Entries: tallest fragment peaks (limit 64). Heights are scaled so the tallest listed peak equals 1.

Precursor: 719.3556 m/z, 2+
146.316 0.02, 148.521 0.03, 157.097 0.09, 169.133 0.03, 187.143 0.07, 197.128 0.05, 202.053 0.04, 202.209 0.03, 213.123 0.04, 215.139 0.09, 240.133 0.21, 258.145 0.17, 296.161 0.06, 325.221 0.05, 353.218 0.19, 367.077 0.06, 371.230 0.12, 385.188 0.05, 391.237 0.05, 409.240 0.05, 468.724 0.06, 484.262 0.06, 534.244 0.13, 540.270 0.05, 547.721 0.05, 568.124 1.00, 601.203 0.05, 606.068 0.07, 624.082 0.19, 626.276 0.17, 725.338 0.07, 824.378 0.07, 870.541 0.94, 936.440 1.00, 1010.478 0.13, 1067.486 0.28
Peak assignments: 626.276: y_6 | 936.440: y_9 +PNV | 468.724: y_9^2 | 1067.486: y_10 +M | 534.244: y_10^2 | 157.097: b_2 +GV | 258.145: b_3 +T | 371.230: b_4 +L | 240.133: b_3-H2O | 353.218: b_4-H2O | 484.262: b_5-H2O | 187.143: int. TL-CO | 197.128: int. TL-H2O | 215.139: int. TL
Plausible peptides:
#1 GVTLMPNVGYGSDK 90%
Modified residues: none; Molecular formula: C62H100N16O21S; Precursor error: -0.2 ppm; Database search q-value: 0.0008; Precursor neutral mass: 1436.697 Da

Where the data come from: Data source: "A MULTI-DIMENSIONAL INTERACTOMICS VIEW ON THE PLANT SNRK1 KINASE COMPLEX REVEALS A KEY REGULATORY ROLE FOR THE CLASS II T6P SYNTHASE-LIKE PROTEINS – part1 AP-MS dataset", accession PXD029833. Sample source (organism): Arabidopsis thaliana. Cleaved with trypsin.